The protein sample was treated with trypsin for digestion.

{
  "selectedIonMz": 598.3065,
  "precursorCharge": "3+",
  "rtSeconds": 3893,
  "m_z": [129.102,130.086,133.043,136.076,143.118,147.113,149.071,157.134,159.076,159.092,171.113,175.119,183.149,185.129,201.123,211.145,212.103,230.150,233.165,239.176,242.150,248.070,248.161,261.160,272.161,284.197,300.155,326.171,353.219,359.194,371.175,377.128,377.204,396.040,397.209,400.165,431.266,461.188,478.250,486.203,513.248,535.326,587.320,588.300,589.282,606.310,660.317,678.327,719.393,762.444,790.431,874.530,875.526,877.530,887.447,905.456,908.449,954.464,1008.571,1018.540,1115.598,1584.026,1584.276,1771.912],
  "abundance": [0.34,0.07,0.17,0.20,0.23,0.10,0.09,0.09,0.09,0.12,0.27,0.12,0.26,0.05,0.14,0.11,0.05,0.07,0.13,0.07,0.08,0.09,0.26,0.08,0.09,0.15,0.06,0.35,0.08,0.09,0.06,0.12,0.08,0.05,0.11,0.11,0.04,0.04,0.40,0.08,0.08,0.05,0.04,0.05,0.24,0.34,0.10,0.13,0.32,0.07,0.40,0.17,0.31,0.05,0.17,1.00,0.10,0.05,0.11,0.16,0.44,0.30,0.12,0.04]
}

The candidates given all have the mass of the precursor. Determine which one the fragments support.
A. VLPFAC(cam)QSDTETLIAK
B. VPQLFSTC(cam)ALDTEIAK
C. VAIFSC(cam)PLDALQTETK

Best fit: C
b and y ions matched in the spectrum: 1 for A, 2 for B and 14 for C.

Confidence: fairly confident
Peak annotations: 147.113 y1 +K | 248.161 y2 +T | 377.204 y3 +E | 478.250 y4 +T | 606.310 y5 +Q | 719.393 y6 +L | 790.431 y7 +A | 905.456 y8 +D | 1018.540 y9 +L | 1115.598 y10 +P | 171.113 b2 +VA | 284.197 b3 +I | 431.266 b4 +F | 678.327 b6 +SC(cam) | 129.102 y1-H2O | 130.086 y1-NH3 | 230.150 y2-H2O | 359.194 y3-H2O | 588.300 y5-H2O | 589.282 y5-NH3 | 887.447 y8-H2O | 660.317 b6-H2O | 143.118 a2 | 157.134 int. AI-CO | 183.149 int. PL-CO | 185.129 int. AI | 211.145 int. PL | 233.165 int. IF-CO | 242.150 int. LQ | 248.070 int. SC(cam) | 261.160 int. IF | 300.155 int. LDA | 326.171 int. PLD | 371.175 int. C(cam)PL | 397.209 int. PLDA | 486.203 int. C(cam)PLD | 133.043 immonium C(cam)